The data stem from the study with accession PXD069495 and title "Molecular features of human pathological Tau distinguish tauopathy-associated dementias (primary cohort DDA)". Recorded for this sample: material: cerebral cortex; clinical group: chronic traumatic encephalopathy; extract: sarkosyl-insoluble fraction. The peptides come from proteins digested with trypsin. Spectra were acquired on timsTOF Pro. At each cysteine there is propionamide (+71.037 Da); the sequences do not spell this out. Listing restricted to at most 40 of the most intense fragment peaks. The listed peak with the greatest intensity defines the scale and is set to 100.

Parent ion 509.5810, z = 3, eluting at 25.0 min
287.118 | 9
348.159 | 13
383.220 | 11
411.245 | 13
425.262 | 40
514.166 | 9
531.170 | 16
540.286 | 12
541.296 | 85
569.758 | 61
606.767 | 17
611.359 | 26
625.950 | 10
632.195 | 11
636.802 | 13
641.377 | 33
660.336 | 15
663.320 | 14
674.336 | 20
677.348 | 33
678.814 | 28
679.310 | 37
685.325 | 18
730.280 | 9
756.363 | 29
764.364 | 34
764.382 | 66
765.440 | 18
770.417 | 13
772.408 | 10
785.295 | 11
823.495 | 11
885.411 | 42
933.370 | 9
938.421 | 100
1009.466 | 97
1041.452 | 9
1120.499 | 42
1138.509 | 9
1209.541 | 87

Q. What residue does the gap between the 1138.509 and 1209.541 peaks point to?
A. The peaks are 71.032 apart, matching alanine (A) with residue mass 71.037.

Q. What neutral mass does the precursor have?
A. It comes to 1525.721 Da, via (m/z − 1.00728) × 3.

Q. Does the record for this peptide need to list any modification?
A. No, there is none to report.

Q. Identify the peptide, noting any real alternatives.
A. AVFAEACSHDHLR 99%

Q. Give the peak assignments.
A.
y3: 425.26
y4: 540.29
y5: 677.35
y6: 764.38
y7: 938.42
y8: 1009.47
y9: 1138.51
y9++: 569.76
y10: 1209.54
y11++: 678.81
y9-H2O: 1120.50
internal-FAE: 348.16
y11++ isotope: 679.31

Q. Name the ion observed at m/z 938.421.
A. Ion y7 is the peak at m/z 938.421: the last 7 residues (CSHDHLR), charge 1+.

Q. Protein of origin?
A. Autophagy-related protein 2 homolog B (ATG2B, Q96BY7), residues 565 to 577.

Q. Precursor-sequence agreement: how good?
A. Calculated m/z: 509.5771; error: +7.6 ppm.